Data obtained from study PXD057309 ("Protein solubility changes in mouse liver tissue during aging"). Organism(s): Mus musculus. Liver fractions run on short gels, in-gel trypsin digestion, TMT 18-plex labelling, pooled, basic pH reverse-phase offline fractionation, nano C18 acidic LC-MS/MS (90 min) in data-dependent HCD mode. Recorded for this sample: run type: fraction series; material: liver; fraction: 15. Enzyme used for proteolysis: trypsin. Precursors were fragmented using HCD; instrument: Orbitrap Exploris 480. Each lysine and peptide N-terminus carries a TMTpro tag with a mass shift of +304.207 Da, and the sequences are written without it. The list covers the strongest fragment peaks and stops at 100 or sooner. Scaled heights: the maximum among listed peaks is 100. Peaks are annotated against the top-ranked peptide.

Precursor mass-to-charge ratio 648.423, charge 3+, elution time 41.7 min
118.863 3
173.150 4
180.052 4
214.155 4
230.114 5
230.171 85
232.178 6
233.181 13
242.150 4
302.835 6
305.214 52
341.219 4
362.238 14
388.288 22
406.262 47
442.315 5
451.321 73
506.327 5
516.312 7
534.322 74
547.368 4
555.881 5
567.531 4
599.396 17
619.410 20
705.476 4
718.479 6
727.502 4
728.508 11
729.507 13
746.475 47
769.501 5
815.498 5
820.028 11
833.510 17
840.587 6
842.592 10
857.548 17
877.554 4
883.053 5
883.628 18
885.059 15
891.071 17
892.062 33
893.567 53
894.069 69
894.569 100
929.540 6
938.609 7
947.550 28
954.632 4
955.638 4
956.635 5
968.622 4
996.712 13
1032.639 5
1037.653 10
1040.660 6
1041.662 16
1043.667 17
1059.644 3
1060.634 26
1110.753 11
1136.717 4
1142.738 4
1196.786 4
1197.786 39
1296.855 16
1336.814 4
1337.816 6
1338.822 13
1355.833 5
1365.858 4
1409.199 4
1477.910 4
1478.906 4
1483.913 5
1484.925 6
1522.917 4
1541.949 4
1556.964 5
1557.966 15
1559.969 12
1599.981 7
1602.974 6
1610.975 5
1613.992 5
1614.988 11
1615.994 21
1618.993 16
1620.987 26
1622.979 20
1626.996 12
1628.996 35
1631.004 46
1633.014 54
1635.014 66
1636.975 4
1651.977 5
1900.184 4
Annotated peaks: y1 +K = 451.321 | y2 +K = 883.628 | y2²⁺ = 442.315 | y3 +L = 996.712 | y4 +N = 1110.753 | y4²⁺ = 555.881 | y5 +S = 1197.786 | y5²⁺ = 599.396 | y6 +V = 1296.855 | y7²⁺ +L = 705.476 | y8²⁺ +Q = 769.501 | b1 +T = 406.262 | b2 +Q = 534.322 | b4 +LV = 746.475 | b5 +S = 833.510 | b6 +N = 947.550 | b7 +L = 1060.634 | y4-NH3²⁺ = 547.368 | b2-H2O = 516.312 | b5-H2O = 815.498 | b6-H2O = 929.540 | a2 = 506.327 | a3 = 619.410 | a4 = 718.479 | a7 = 1032.639 | QLV internal = 341.219 | whole tag = 305.214
Peptide call: TQLVSNLKK
Certainty: 99%
Modifications: only the fixed ones
Elemental formula: C69[13C]21H158N16[15N]6O23
Theoretical neutral mass: 1942.2397 Da
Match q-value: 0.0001
From protein: Aspartate aminotransferase, mitochondrial (Got2, P05202)
Organism: Mus musculus
Observed mass: 1942.247 Da